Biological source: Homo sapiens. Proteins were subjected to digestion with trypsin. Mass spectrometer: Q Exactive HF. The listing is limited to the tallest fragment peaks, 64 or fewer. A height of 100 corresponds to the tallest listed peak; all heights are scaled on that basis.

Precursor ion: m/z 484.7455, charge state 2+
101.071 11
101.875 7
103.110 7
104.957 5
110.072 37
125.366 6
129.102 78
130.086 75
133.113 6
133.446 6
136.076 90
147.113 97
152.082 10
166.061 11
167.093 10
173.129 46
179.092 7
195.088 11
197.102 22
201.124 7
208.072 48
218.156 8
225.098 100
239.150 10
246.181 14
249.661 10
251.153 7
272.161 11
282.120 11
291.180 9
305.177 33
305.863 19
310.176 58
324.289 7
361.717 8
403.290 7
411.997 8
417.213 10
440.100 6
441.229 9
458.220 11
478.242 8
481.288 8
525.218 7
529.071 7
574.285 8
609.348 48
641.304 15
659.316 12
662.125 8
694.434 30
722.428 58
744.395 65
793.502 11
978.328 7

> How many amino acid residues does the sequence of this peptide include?
It has 8 residues.

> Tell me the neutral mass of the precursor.
With 1.00728 as the proton mass, (m/z − 1.00728) × 2 = 967.476 Da.

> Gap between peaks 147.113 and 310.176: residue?
Gap: 163.063 | Match: tyrosine (Y) | Residue mass: 163.063

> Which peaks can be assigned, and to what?
147.113 y1+ +K | 310.176 y2+ +Y | 574.285 y4+ +TY | 744.395 y6+ +GI | 441.229 y7++ +H | 225.098 b2+ +SH | 282.120 b3+ +G | 659.316 b6+ +ITY | 129.102 y1-H2O+ | 130.086 y1-NH3+ | 478.242 b5-H2O+ | 641.304 b6-H2O+ | 197.102 a2+ | 167.093 int(HG-CO) | 195.088 int(HG) | 272.161 int(GIT) | 110.072 imm(H) | 136.076 imm(Y)

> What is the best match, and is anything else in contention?
#1 SHGITYYK (near certain, 99%)

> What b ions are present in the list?
b2, b3 and b6.

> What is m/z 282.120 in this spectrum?
That's b3+ at m/z 282.120, in other words the first 3 residues (SHG), charge 1+.

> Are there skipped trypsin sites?
There are none.